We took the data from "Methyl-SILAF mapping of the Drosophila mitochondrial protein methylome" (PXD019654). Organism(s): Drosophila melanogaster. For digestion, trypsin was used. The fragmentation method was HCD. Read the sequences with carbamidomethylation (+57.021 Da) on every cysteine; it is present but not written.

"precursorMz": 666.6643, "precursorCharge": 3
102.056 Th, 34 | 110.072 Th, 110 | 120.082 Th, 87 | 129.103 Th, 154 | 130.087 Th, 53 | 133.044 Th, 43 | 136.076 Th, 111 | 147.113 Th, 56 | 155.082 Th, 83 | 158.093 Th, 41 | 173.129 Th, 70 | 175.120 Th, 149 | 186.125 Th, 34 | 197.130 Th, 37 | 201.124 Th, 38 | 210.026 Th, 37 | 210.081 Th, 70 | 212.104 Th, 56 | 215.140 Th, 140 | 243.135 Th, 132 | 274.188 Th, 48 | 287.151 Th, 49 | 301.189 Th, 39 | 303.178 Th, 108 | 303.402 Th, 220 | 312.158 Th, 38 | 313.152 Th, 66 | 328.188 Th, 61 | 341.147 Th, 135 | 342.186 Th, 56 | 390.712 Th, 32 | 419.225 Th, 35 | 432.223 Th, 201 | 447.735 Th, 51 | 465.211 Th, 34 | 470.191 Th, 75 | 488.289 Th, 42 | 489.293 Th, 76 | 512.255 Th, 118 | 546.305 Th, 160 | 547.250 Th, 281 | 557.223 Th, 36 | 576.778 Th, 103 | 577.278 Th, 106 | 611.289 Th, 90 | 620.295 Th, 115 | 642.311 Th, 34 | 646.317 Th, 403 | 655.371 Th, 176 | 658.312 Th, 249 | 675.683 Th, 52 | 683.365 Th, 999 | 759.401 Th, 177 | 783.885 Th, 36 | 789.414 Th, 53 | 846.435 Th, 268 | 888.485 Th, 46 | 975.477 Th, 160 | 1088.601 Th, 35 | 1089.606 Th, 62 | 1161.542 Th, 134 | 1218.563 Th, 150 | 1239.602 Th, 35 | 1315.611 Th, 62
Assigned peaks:
mz,ion
175.12,y1 +R
303.18,y3 +AG
432.22,y4 +E
547.25,y5 +D
646.32,y6 +V
759.40,y7 +L
846.44,y8 +S
975.48,y9 +E
1161.54,y11 +GE
1218.56,y12 +G
1315.61,y13 +P
658.31,y13++
546.31,b4
683.37,b5 +H
342.19,b5++
390.71,b6++ +P
419.23,b7++ +G
447.74,b8++ +G
512.26,b9++ +E
576.78,b10++ +E
620.30,b11++ +S
783.89,b14++ +LVD
158.09,y1-NH3
287.15,b2-NH3
611.29,b11-H2O++
655.37,a5
155.08,internal PG
173.13,internal SL-CO
201.12,internal SL
212.10,internal PGG
215.14,internal LE-CO
243.14,internal LE
328.19,internal LVD
341.15,internal PGGE
470.19,internal PGGEE
557.22,internal PGGEES
102.06,imm(E)
110.07,imm(H)
120.08,imm(F)
577.28,b10++ isotope
Proposed peptide: FRLEHPGGEESLVDEAGR
Conf.: 99%
Molecular formula: C85H132N26O30
Theoretical neutral mass: 1996.9603 Da
Share of listed intensity explained: 79%
Cleavages seen: 13 of 17